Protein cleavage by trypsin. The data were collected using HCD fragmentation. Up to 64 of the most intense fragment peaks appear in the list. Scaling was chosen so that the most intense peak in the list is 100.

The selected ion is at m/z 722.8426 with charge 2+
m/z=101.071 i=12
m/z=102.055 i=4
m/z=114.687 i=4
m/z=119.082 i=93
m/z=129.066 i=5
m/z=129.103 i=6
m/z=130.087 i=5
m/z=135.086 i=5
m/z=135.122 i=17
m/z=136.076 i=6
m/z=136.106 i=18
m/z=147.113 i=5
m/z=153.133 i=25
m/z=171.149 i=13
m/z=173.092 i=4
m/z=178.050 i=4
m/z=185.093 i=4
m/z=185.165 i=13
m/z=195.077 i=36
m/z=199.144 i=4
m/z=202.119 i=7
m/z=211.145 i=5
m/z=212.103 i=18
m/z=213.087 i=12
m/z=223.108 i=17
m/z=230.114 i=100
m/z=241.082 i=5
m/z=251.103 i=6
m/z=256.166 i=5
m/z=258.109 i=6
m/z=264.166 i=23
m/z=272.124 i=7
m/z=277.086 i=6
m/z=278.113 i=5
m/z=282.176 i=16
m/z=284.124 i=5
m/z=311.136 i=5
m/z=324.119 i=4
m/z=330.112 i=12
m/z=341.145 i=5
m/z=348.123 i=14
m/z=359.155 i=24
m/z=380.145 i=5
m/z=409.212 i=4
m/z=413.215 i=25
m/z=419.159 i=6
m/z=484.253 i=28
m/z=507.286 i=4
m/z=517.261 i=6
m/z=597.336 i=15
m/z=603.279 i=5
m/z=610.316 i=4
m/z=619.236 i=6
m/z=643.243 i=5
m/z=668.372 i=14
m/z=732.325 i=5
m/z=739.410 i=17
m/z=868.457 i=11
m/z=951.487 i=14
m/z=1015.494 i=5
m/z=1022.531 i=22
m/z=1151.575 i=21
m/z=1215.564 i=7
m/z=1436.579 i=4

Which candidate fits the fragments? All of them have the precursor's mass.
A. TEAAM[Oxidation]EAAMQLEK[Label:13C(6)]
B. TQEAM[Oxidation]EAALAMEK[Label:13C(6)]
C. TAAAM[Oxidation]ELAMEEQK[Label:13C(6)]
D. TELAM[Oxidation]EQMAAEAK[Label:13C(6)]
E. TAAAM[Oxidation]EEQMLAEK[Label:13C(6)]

TQEAM[Oxidation]EAALAMEK[Label:13C(6)], choice B. Matched b and y ions per candidate: 2 for A, 12 for B, 2 for C, 1 for D and 4 for E.

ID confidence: 99%
Annotated peaks:
101.07	imm(Q)
102.06	imm(E)
135.12	y_1-H2O
136.11	y_1-NH3
153.13	y_1
202.12	a_2
212.10	b_2-H2O
213.09	b_2-NH3
230.11	b_2
256.17	AAL internal
258.11	QE internal
264.17	y_2-H2O
272.12	EAA internal
277.09	M[Oxidation]E internal
282.18	y_2
330.11	EAM[Oxidation]-H2O internal
341.15	b_3-H2O
348.12	EAM[Oxidation] internal
359.16	b_3
413.22	y_3
419.16	AM[Oxidation]EA internal
484.25	y_4
597.34	y_5
668.37	y_6
739.41	y_7
868.46	y_8
951.49	y_9-CH4SO
1015.49	y_9
1022.53	y_10-CH4SO
1151.58	y_11-CH4SO
1215.56	y_11